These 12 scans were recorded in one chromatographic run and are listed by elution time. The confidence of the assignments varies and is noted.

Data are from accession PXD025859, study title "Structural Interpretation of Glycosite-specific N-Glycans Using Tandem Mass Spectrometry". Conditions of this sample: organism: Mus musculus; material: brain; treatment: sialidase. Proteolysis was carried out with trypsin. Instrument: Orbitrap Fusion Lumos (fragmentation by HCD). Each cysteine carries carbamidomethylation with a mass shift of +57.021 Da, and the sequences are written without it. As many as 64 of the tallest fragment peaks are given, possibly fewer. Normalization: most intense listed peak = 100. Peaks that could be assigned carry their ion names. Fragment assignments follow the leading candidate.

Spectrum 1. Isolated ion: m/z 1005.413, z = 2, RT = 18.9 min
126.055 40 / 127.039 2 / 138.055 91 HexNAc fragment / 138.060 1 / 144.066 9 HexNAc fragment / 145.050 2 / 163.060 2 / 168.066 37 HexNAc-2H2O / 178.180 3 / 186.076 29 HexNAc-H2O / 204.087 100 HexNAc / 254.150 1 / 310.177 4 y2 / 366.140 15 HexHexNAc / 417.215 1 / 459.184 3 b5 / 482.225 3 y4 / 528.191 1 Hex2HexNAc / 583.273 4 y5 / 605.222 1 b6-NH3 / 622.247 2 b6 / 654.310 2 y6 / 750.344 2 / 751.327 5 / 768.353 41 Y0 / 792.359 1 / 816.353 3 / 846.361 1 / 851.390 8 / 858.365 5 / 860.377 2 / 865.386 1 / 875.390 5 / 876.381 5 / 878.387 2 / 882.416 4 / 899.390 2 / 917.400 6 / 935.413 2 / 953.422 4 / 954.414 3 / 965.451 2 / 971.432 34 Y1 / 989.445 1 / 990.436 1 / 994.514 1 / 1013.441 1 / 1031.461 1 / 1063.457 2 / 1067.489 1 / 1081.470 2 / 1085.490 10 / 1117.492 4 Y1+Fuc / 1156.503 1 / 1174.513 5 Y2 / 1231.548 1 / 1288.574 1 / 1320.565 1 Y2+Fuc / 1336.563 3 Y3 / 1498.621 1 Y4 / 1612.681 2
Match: N(+1241.45)ATGDYK [good]
Share of listed intensity explained: 74%
Precursor neutral mass: 2008.811 Da

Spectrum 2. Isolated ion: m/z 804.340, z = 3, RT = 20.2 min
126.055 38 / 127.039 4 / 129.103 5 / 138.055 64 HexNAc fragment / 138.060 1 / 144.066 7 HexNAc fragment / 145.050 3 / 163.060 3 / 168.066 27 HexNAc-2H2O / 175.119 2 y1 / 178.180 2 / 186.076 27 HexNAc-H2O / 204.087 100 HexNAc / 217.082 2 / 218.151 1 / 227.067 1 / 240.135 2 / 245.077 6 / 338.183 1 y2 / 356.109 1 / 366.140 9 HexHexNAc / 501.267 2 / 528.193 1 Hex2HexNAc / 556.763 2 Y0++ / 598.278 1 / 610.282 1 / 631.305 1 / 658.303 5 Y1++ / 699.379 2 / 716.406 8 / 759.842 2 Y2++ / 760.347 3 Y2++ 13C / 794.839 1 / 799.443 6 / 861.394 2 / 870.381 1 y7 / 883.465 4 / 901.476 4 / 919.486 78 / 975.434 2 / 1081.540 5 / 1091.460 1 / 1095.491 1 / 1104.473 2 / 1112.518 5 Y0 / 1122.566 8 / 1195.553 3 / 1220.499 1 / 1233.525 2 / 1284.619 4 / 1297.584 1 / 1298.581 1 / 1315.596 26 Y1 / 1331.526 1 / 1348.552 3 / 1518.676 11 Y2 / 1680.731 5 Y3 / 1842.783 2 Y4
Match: KN(+1298.48)ASNMEYR [good]
Share of listed intensity explained: 58%
Precursor neutral mass: 2409.998 Da

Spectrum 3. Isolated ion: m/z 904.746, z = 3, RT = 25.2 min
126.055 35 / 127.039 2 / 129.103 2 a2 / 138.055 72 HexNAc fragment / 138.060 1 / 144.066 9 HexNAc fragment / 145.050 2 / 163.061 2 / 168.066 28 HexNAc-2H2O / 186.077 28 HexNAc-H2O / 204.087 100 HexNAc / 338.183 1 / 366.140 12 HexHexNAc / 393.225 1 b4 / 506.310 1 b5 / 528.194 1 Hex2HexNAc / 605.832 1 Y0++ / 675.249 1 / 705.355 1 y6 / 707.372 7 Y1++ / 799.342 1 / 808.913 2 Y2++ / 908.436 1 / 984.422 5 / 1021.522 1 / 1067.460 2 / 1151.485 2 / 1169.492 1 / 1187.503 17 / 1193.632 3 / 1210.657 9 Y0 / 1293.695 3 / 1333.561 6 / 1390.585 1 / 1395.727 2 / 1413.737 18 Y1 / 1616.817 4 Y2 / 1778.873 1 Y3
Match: VGVHIN(+1501.56)NTQTK [good]
Share of listed intensity explained: 77%
Taxon: Mus musculus
Precursor neutral mass: 2711.216 Da

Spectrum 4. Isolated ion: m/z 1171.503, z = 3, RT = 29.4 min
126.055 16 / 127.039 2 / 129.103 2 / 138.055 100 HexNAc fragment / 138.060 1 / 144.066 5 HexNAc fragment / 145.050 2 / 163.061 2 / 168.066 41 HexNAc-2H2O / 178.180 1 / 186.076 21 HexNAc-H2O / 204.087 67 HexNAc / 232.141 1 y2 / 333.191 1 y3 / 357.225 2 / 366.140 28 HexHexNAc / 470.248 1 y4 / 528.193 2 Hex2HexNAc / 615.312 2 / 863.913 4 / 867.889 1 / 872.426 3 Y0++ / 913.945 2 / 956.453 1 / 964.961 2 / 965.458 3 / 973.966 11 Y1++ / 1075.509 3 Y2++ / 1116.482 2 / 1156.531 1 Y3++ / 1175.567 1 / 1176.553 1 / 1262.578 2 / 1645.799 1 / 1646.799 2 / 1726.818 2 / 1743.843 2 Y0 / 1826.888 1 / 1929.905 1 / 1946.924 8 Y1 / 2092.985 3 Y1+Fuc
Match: VLTNQESPYQN(+1768.64)HTGR [good]
Share of listed intensity explained: 84%
Taxon: Mus musculus
Precursor neutral mass: 3511.487 Da

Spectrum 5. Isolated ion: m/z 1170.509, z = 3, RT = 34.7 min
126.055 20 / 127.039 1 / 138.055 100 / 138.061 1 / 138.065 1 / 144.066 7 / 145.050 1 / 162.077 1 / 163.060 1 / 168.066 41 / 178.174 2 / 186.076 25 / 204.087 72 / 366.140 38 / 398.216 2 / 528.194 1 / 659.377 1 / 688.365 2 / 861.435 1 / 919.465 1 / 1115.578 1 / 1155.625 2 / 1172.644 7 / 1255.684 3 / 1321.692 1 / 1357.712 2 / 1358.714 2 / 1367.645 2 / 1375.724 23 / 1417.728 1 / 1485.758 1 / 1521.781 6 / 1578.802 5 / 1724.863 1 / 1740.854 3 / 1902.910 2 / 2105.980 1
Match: unidentified
Precursor neutral mass: 3508.505 Da

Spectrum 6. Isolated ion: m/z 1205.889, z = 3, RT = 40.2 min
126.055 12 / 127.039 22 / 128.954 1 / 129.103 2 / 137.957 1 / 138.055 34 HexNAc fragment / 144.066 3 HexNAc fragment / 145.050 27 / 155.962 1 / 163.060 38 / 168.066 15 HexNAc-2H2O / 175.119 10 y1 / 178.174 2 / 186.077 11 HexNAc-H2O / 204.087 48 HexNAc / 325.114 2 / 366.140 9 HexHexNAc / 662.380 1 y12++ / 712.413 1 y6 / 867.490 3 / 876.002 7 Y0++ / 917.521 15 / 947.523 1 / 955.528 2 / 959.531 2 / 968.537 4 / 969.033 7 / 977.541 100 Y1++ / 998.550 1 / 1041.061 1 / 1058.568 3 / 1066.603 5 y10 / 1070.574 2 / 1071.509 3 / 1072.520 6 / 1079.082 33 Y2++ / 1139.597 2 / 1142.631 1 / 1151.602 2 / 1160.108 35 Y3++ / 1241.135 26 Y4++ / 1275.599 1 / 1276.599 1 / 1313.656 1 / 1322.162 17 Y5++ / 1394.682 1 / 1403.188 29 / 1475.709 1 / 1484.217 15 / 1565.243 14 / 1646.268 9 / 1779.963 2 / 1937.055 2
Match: LTNVTRPTGVVTSLHR carrying about 1865 Da of N-glycan of unsettled composition [good]
Precursor neutral mass: 3614.645 Da

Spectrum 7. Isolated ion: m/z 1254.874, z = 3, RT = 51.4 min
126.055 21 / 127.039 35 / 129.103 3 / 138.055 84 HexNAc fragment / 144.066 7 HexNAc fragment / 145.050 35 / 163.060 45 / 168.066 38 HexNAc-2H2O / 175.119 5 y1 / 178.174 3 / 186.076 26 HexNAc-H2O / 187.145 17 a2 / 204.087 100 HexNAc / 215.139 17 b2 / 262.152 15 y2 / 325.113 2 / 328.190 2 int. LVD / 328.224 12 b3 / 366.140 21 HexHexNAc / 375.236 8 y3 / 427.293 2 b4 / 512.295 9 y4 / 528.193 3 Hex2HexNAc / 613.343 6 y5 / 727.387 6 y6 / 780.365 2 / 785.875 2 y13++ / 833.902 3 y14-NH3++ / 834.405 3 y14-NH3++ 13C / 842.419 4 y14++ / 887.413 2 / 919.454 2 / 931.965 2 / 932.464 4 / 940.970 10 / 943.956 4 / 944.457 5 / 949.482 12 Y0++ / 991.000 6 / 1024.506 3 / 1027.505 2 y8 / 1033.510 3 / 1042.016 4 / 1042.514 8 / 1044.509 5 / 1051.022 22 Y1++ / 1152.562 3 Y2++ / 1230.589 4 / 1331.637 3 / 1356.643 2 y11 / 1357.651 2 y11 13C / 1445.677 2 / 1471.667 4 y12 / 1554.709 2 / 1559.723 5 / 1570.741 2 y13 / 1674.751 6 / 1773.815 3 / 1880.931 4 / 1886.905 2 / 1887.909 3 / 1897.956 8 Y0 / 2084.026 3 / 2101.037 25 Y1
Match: TILVDNNTWNNTHISR + an N-glycan of composition HexNAc2Hex9 (+1864.634 Da) (site open) [good]
Precursor neutral mass: 3761.600 Da

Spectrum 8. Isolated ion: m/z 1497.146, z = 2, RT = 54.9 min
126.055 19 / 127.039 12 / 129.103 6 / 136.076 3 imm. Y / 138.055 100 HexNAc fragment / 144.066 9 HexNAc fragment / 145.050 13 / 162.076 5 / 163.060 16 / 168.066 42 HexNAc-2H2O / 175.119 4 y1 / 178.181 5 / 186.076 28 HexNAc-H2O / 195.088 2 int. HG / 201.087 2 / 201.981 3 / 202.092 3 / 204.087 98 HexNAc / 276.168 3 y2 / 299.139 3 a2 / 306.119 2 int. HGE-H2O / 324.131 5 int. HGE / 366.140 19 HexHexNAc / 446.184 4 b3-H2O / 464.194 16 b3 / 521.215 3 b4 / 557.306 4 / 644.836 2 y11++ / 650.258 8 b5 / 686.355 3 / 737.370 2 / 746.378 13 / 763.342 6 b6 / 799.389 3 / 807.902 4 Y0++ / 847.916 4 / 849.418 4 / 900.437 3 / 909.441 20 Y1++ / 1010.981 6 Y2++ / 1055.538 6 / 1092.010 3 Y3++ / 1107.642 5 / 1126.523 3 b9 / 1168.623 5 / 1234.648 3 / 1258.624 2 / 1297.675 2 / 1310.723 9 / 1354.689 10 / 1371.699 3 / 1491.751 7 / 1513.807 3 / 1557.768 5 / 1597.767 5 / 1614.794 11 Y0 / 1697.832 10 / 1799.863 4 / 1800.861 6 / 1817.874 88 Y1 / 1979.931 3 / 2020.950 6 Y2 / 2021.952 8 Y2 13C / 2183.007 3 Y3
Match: YYHGELSYLN(+1378.48)VTR [good]
Share of listed intensity explained: 71%
Precursor neutral mass: 2992.277 Da

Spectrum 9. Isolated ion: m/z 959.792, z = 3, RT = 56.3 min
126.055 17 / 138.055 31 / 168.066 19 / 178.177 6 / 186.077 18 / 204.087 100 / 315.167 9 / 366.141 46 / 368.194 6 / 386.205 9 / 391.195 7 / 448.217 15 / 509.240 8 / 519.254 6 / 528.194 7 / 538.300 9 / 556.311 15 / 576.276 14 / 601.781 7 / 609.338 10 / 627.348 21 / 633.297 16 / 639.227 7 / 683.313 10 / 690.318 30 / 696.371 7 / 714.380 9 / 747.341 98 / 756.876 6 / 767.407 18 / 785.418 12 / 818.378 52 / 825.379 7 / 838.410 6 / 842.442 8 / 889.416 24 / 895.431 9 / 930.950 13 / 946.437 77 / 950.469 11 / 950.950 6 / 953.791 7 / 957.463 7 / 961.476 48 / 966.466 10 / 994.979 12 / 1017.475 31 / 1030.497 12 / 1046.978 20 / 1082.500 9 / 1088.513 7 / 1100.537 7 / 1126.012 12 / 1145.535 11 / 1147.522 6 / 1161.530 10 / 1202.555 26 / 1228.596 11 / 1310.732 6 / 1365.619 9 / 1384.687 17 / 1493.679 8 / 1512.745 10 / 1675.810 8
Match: unassigned
Precursor neutral mass: 2876.354 Da

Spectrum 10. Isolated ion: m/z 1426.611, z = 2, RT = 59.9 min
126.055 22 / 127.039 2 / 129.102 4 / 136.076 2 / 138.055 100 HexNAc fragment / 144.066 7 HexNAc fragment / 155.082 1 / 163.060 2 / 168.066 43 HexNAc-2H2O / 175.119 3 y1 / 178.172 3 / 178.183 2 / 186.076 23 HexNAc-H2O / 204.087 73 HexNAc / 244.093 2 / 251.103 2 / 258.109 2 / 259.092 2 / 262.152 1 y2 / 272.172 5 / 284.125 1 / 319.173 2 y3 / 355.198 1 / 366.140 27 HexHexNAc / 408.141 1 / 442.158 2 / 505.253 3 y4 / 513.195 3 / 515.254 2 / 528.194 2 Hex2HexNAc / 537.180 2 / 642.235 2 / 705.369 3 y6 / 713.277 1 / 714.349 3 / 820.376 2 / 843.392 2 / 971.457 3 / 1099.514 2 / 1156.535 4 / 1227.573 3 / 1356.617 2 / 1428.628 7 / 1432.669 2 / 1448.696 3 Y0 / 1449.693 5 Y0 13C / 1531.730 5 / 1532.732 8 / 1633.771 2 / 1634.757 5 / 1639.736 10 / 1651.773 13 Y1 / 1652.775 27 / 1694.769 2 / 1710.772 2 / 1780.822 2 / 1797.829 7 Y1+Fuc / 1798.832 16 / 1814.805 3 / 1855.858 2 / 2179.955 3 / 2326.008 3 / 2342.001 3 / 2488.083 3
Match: ETWNN(+1403.51)VTVWGSR [good]
Share of listed intensity explained: 62%
Precursor neutral mass: 2851.207 Da

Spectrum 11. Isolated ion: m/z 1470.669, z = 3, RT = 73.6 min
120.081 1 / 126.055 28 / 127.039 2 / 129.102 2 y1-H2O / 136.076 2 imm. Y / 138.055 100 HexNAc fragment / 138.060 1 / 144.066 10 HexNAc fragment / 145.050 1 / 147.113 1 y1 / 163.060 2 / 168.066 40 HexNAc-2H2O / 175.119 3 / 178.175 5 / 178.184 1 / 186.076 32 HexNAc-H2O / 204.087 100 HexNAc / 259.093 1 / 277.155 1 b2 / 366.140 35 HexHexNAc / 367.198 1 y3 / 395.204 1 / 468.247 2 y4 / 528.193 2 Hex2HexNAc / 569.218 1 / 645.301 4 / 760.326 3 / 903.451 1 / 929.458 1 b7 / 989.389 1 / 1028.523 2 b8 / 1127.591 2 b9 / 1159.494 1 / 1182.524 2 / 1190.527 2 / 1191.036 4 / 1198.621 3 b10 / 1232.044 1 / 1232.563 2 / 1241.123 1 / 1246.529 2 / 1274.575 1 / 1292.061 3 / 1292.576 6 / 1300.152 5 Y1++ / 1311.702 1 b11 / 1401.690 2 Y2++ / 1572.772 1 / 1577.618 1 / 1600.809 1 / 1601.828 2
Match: YIITWDHVVALSNESTVTGYK, glycosylated (about 2013 Da of glycan, composition uncertain), taking the precursor as the M+1 isotope peak [good]
Precursor neutral mass: 4408.985 Da

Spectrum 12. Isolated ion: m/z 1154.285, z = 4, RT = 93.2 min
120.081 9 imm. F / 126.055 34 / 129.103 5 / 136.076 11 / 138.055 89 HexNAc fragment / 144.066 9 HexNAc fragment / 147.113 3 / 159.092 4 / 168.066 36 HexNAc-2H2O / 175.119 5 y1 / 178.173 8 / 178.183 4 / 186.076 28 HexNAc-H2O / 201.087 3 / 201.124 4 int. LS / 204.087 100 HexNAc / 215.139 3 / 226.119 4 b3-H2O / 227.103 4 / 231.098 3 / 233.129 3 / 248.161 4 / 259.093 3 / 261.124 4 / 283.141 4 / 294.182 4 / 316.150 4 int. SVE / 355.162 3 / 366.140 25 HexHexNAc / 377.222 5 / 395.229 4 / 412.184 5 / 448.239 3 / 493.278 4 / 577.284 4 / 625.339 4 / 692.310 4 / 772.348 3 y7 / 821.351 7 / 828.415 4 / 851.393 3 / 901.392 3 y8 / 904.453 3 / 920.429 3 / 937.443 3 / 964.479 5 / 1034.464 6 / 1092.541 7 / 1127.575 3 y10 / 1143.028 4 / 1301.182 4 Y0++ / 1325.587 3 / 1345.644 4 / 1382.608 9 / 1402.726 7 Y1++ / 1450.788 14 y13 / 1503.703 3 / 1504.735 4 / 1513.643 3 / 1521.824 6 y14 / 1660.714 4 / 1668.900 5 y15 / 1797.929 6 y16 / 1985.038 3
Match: ATAFNLSVEFAPIILLESHCAAAR, glycosylated (about 2013 Da of glycan, composition uncertain) [good]
Precursor neutral mass: 4613.111 Da